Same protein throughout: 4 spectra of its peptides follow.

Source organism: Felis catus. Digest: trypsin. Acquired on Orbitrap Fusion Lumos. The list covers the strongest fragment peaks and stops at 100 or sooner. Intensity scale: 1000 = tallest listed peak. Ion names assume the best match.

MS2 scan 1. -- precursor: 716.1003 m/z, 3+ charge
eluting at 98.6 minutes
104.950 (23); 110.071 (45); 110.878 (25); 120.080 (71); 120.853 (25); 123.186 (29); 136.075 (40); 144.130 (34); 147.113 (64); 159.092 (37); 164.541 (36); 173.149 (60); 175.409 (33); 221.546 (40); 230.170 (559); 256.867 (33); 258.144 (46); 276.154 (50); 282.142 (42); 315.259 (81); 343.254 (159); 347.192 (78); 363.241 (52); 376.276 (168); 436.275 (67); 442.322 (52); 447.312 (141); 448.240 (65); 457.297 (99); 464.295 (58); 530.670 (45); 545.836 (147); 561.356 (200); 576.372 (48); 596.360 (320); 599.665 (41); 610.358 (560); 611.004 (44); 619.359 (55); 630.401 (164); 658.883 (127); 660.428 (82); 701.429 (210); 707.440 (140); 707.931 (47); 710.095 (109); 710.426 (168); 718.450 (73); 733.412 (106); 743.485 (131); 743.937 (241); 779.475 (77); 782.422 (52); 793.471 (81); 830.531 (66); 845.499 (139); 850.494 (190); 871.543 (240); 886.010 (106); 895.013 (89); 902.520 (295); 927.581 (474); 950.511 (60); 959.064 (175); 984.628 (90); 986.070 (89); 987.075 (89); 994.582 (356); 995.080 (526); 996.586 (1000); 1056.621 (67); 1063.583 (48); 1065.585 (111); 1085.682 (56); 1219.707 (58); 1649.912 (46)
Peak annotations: 376.276 y1 | 447.312 y2 | 561.356 y3 | 660.428 y4 | 830.531 y6 | 927.581 y7 | 464.295 y7++ | 1056.621 y8 | 707.440 y9++ | 845.499 y11++ | 902.520 y12++ | 343.254 b1 | 457.297 b2 | 733.412 b4 | 545.836 b5++ | 1219.707 b6 | 610.358 b6++ | 658.883 b7++ | 743.937 b9++ | 793.471 b10++ | 850.494 b11++ | 886.010 b12++ | 315.259 a1 | 576.372 a3 | 710.095 p-H2O+++ | 710.426 p-NH3+++ | 120.080 F immonium | 230.170 cleaved tag
Peptide call: (+229.16)-INFEK(+229.16)EPLGVNAK(+229.16) - 0.99

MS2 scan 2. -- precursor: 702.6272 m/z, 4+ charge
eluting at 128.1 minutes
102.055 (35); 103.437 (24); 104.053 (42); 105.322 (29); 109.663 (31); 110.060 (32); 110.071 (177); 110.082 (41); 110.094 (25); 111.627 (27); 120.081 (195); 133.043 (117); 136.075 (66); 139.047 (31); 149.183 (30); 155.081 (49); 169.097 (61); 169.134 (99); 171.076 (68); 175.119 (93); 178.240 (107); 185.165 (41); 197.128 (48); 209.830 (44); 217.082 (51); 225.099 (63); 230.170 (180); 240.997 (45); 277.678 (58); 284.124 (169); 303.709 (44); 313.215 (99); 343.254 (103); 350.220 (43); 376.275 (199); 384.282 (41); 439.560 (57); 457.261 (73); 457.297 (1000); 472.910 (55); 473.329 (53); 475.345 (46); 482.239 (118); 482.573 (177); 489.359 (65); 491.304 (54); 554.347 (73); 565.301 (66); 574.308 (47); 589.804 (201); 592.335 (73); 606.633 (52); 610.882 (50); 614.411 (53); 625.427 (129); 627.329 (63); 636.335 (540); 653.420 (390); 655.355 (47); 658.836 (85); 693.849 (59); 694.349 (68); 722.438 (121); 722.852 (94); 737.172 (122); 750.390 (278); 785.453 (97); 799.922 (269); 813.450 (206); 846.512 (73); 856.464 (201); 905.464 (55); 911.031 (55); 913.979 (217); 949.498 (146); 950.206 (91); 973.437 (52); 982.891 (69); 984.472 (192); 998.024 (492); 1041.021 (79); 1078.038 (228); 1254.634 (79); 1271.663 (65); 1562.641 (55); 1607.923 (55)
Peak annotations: 175.119 y1 | 592.335 y4 | 1271.663 y10 | 636.335 y10++ | 693.849 y11++ | 750.390 y12++ | 799.922 y13++ | 856.464 y14++ | 913.979 y15++ | 949.498 y16++ | 998.024 y17++ | 1078.038 y18++ | 343.254 b1 | 457.297 b2 | 554.347 b3 | 653.420 b4 | 813.450 b5 | 1254.634 y10-NH3 | 627.329 y10-H2O++ | 905.464 y15-NH3++ | 625.427 a4 | 785.453 a5 | 169.097 internal-PA | 169.134 internal-PV-CO | 197.128 internal-PV | 225.099 internal-HS | 284.124 internal-PAD | 110.071 H immonium | 120.081 F immonium | 133.043 C(cam) immonium | 230.170 cleaved tag | 694.349 y11++ iso1
Peptide call: (+229.16)-INPVC(+57.02)PADLVIDHSIQVDFNRR - 0.99

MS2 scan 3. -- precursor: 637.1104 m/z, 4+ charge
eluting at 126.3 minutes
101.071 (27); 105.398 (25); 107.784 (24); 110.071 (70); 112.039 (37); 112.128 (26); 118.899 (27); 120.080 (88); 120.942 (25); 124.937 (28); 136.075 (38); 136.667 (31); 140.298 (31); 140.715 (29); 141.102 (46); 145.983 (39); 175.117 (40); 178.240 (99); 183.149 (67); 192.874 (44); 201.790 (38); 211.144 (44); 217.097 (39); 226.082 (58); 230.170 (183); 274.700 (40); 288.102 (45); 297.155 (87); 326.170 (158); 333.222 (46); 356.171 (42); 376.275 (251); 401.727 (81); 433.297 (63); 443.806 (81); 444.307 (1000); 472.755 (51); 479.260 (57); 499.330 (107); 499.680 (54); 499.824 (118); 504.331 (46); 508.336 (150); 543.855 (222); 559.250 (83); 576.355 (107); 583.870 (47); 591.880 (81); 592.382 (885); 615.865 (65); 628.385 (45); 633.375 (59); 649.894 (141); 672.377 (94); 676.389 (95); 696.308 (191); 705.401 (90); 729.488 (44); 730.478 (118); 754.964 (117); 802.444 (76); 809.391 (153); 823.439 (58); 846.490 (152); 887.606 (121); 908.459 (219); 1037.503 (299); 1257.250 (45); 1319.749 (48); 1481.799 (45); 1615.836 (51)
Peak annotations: 376.275 y1 | 887.606 y4 | 444.307 y4++ | 508.336 y5++ | 543.855 y6++ | 592.382 y7++ | 649.894 y8++ | 754.964 y10++ | 559.250 b5 | 696.308 b6 | 809.391 b7 | 908.459 b8 | 1037.503 b9 | 499.824 y5-NH3++ | 583.870 y7-NH3++ | 226.082 b2-H2O | 183.149 internal-PL-CO | 211.144 internal-PL | 297.155 internal-PAQ | 326.170 internal-VEP | 356.171 internal-FAH | 479.260 internal-HLVE | 101.071 Q immonium | 110.071 H immonium | 120.080 F immonium | 230.170 cleaved tag
Peptide call: (+42.01)-SNPFAHLVEPLDPAQPGK(+229.16)K(+229.16) - 0.99

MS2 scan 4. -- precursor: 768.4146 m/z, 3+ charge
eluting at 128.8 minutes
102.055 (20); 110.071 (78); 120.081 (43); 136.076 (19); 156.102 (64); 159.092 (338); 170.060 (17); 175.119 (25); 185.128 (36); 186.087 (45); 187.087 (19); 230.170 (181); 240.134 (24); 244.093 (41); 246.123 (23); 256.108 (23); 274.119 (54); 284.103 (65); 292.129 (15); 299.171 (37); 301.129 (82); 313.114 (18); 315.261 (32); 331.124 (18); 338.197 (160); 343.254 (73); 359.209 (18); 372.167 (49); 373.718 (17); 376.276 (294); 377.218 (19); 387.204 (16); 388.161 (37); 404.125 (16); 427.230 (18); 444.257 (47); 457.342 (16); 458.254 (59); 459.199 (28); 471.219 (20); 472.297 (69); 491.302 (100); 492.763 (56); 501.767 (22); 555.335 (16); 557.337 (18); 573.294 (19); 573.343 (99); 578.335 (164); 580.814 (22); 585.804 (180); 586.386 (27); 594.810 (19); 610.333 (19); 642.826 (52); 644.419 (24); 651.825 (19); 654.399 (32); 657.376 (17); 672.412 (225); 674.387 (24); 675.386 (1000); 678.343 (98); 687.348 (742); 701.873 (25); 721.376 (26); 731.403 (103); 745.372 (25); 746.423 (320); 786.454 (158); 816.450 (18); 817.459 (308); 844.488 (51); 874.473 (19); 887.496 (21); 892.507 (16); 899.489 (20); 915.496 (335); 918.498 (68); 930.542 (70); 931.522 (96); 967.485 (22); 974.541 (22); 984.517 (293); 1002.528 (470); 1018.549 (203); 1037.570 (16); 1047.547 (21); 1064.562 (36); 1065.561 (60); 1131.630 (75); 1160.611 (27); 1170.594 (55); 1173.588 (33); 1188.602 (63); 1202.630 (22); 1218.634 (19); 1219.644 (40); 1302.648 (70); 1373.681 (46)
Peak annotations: 376.276 y1 | 491.302 y2 | 578.335 y3 | 675.386 y4 | 338.197 y4++ | 746.423 y5 | 373.718 y5++ | 817.459 y6 | 930.542 y7 | 343.254 b1 | 472.297 b2 | 573.343 b3 | 672.412 b4 | 786.454 b5 | 915.496 b6 | 1002.528 b7 | 1188.602 b8 | 1302.648 b9 | 1373.681 b10 | 657.376 y4-H2O | 555.335 b3-H2O | 654.399 b4-H2O | 984.517 b7-H2O | 1170.594 b8-H2O | 315.261 a1 | 644.419 a4 | 887.496 a6 | 1160.611 a8 | 185.128 internal-AL | 186.087 internal-NA | 240.134 internal-AAP | 244.093 internal-NE | 246.123 internal-SW-CO | 256.108 internal-SW-H2O | 274.119 internal-SW | 299.171 internal-NAL | 301.129 internal-WN | 313.114 internal-NES-H2O | 331.124 internal-NES | 372.167 internal-WNA | 388.161 internal-SWN | 459.199 internal-SWNA | 102.055 E immonium | 159.092 W immonium | 230.170 cleaved tag
Peptide call: (+229.16)-IETVNESWNALAAPSDK(+229.16) - 0.99

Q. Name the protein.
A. Iron-responsive element-binding protein 1 (ACO1, A0ABI7X6T6).

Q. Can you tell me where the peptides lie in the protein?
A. SNPFAHLVEPLDPAQPGKK (2-20), INPVCPADLVIDHSIQVDFNRR (114-135), INFEKEPLGVNAK (601-613), IETVNESWNALAAPSDK (649-665).

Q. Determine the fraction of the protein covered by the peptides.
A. Covered residues: 71/922 (8%).